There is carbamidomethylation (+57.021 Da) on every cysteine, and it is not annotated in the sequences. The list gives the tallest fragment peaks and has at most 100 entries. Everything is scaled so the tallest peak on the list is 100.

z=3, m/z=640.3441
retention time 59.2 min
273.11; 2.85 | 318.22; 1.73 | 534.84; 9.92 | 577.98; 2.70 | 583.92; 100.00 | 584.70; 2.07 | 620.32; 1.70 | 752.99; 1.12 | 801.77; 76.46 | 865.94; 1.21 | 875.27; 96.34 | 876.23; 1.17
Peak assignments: 801.77 -> y15++, 534.84 -> y15+++, 875.27 -> y16++, 583.92 -> y16+++, 318.22 -> b3+
Peptide call: AVFPTLEEQSAGKEAITK (60%)

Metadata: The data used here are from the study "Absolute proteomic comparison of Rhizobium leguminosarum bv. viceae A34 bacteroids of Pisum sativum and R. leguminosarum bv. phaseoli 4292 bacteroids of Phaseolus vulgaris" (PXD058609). Conditions of this sample: material: root nodule bacteroids. Protein digestion was performed with trypsin. These are CID spectra acquired on LTQ Orbitrap. Fragment masses are of low resolution, good to about 0.5 m/z.